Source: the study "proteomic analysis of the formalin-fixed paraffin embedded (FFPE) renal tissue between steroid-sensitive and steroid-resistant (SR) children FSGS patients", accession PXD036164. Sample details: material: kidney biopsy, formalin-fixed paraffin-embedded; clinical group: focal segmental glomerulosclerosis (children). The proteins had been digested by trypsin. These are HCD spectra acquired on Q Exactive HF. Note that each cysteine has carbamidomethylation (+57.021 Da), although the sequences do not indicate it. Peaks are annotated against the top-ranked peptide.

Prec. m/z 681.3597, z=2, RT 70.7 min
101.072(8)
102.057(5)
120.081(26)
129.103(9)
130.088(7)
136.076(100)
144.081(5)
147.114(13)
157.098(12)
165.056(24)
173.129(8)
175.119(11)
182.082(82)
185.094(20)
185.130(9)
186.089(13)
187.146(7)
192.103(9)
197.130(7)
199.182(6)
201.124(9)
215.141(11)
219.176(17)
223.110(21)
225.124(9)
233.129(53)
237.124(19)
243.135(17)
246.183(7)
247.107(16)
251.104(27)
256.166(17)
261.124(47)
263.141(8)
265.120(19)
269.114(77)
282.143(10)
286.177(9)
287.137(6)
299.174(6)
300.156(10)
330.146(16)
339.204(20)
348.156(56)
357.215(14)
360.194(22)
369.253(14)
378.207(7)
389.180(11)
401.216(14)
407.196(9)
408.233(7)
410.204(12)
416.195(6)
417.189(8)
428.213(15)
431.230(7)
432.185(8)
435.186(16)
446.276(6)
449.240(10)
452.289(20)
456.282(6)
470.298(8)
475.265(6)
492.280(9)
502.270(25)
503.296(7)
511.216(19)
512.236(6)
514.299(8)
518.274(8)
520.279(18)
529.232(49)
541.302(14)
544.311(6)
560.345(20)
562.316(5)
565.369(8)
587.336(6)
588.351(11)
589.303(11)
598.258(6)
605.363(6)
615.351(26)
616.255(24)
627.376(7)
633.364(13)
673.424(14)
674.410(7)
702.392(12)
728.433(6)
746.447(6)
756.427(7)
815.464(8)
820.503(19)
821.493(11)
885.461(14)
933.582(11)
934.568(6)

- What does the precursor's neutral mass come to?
  The m/z less the proton mass (1.00728), all multiplied by 2, is 1360.705 Da.

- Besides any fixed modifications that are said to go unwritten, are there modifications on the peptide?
  Negative.

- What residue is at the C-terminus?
  That is tyrosine (Y).

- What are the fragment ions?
  182.08 is y1; 269.11 is y2; 529.23 is y4; 265.12 is b2; 378.21 is b3; 449.24 is b4; 520.28 is b5; 633.36 is b6; 746.45 is b7; 251.10 is y2-H2O; 598.26 is y5-H2O; 247.11 is b2-H2O; 360.19 is b3-H2O; 431.23 is b4-H2O; 502.27 is b5-H2O; 615.35 is b6-H2O; 728.43 is b7-H2O; 815.46 is b8-H2O; 237.12 is a2; 256.17 is int(IAA); 286.18 is int(TIA); 330.15 is int(SPY-H2O); 348.16 is int(SPY); 357.22 is int(TIAA); 369.25 is int(IAAL); 435.19 is int(SPYS); 136.08 is Imm-Y

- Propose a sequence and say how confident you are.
  1. YTIAALLSPYSY (99%)

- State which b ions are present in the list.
  b2, b3, b4, b5, b6 and b7.

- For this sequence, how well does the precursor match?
  Calculated m/z: 681.3530; error: +9.8 ppm.

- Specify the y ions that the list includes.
  y1, y2 and y4.

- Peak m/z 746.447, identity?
  The identity of the m/z 746.447 peak is b7: the first 7 residues (YTIAALL), charge 1+.